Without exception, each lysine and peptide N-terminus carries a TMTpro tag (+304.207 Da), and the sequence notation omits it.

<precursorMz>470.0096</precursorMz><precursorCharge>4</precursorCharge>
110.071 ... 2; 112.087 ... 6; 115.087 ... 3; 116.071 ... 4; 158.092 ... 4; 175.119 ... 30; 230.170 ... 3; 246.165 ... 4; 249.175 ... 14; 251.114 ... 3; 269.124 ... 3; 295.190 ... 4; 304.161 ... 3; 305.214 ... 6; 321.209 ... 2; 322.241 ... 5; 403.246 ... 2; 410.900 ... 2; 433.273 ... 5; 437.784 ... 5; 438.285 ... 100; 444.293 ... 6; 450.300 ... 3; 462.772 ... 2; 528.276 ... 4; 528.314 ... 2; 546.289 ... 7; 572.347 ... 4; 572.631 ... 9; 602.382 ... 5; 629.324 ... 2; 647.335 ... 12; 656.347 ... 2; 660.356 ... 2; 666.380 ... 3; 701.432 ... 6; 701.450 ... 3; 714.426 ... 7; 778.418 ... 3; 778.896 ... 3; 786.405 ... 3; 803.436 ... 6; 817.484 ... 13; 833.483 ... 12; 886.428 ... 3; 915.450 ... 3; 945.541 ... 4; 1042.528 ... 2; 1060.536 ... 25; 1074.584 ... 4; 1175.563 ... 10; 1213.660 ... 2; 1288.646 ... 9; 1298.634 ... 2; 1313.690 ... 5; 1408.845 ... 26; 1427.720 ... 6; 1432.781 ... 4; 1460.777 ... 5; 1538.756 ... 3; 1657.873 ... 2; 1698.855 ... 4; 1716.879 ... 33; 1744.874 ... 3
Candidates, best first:
1. QRLDQERTELER (0.99)
Monoisotopic mass: 1876.0087 Da; Mass error: +0.3 ppm; Protein: Rho guanine nucleotide exchange factor 18 (Arhgef18, Q6P9R4); Position in protein: 1138-1149; Order not fixed by the main ion series: none
Ion assignments:
175.119: y1
1060.536: y8
817.484: b4
647.335: y5
1175.563: y9
1288.646: y10
546.289: y4
803.436: y6
305.214: cleaved tag
112.087: immonium R-NH3
1427.720: y11-NH3
433.273: b1
1460.777: b9
572.347: b2-NH3
1074.584: b6
158.092: y1-NH3
945.541: b5
295.190: b2 2+
528.276: y4-H2O
1432.781: a9
786.405: y6-NH3
304.161: y2
915.450: y7-NH3
1213.660: b7-NH3
629.324: y5-H2O
1042.528: y8-H2O
410.900: b7 3+

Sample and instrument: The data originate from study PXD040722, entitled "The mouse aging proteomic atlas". The sample material stems from Mus musculus. Experimental condition: strain: C57BL/6J; genotype: wild type; mixed in run: ages 6, 15, 24 and 30 months. Digested with trypsin. The experiment used Orbitrap Fusion Lumos as its mass spectrometer.